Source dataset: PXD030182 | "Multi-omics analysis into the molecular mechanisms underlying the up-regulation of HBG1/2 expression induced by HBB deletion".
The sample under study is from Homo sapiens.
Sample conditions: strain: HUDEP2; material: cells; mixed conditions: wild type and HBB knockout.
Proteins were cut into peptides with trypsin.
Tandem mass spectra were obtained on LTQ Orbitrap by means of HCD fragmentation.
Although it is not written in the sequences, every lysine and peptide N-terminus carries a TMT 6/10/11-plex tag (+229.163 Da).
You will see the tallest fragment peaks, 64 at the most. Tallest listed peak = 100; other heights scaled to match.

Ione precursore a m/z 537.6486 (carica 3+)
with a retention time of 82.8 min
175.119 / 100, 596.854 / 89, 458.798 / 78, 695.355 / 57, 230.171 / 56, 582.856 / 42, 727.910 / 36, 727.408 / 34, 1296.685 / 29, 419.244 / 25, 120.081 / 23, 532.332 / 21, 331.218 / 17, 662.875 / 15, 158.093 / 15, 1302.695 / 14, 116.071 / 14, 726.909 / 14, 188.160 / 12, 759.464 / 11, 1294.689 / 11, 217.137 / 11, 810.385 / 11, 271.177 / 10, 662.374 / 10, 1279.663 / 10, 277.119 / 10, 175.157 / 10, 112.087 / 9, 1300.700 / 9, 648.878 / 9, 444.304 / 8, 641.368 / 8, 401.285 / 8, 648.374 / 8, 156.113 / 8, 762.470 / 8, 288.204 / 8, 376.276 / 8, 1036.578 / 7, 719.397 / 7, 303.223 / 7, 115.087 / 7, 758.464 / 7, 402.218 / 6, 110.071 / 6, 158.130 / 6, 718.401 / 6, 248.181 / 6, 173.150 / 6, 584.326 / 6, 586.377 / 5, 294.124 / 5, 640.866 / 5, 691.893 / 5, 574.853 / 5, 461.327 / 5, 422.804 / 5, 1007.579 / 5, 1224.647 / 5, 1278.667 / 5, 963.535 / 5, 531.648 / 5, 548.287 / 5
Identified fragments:
175.119 → y1 +R
288.204 → y2 +I
419.244 → y3 +M
548.287 → y4 +E
695.355 → y5 +F
810.385 → y6 +D
584.326 → y7(2+) +K
640.866 → y8(2+) +L
331.218 → b1 +T
444.304 → b2 +L
401.285 → b3(2+) +K
458.798 → b4(2+) +D
532.332 → b5(2+) +F
596.854 → b6(2+) +E
662.374 → b7(2+) +M
158.093 → y1-NH3
271.177 → y2-NH3
402.218 → y3-NH3
303.223 → a1
531.648 → p-H2O(3+)
277.119 → FE internal
586.377 → LKD internal
112.087 → immonium R-NH3
120.081 → immonium F
230.171 → whole tag
662.875 → b7(2+) isotope
Suggested sequence: TLKDFEMIR, 99%
Modified residues: only the fixed ones
Formula: C67[13C]8H125N15[15N]2O19S
Monoisotopic mass: 1609.9267 Da
Precursor mass error: -1.7 ppm
Cleavages seen: 8 of 8
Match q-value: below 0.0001
Measured neutral mass: 1609.924 Da
Residues the ladder does not order: none